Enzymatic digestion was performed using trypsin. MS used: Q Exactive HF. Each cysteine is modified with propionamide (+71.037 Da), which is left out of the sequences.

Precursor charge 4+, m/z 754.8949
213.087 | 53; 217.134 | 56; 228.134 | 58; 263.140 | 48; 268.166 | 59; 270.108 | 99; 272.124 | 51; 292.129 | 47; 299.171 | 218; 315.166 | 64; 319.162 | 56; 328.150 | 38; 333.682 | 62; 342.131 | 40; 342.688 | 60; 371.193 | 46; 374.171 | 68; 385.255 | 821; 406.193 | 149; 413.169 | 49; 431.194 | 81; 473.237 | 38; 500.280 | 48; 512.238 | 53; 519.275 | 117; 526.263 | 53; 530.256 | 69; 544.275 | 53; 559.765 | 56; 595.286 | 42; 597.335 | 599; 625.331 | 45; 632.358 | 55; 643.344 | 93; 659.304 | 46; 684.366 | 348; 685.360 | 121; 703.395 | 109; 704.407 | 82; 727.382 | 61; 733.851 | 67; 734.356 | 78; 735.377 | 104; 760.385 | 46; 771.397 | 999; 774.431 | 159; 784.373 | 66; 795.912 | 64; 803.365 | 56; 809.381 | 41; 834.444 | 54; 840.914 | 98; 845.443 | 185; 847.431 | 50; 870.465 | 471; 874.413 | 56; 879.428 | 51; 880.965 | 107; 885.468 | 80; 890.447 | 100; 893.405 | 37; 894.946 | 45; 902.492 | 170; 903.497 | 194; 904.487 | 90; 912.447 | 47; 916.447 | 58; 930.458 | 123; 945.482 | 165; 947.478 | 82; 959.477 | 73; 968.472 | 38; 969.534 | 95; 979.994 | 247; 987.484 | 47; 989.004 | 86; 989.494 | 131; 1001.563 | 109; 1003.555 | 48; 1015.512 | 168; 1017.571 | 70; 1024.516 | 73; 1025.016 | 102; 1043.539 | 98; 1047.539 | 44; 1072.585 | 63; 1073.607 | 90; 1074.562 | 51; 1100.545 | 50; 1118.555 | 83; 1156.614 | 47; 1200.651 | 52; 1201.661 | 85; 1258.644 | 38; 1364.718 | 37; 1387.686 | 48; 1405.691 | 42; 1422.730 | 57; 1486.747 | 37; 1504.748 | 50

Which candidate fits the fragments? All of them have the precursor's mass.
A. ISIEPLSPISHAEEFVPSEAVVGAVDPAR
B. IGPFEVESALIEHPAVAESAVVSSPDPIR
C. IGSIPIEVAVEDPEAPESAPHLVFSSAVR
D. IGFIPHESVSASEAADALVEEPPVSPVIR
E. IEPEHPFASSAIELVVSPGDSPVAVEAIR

Which one? B, IGPFEVESALIEHPAVAESAVVSSPDPIR. b and y ions with a match: 2 for A, 23 for B, 1 for C, 1 for D and 0 for E.

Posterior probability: 99%
Marked peaks:
internal PD 213.087
b(3) 268.166
internal SSP 272.124
y(5)²⁺ 299.171
y(6)-H2O²⁺ 333.682
y(6)²⁺ 342.688
internal AVAE 371.193
internal PFE 374.171
y(3) 385.255
internal GPFE 431.194
internal PFEV 473.237
y(4) 500.280
b(5)-H2O 526.263
b(5) 544.275
y(5) 597.335
b(6)-H2O 625.331
b(6) 643.344
y(6) 684.366
b(14)²⁺ 760.385
y(7) 771.397
b(15)²⁺ 795.912
b(16)²⁺ 845.443
y(8) 870.465
b(17)²⁺ 880.965
b(9)-H2O 912.447
b(9) 930.458
b(18)²⁺ 945.482
y(9) 969.534
b(19)-H2O²⁺ 979.994
b(19)²⁺ 989.004
b(20)-H2O²⁺ 1015.512
b(20)²⁺ 1024.516
b(20)²⁺+i 1025.016
b(10) 1043.539
b(11) 1156.614
b(13) 1422.730
Probably mixed in: SINPDEAVAYGAAVQAAILSGDK, charge 3, m/z 754.05; its peaks: b(3) 315.166, y(3) 319.162, y(4) 406.193, y(5) 519.275, y(6) 632.358, y(7) 703.395, y(8) 774.431, y(9) 902.492, y(10) 1001.563, y(13) 1200.651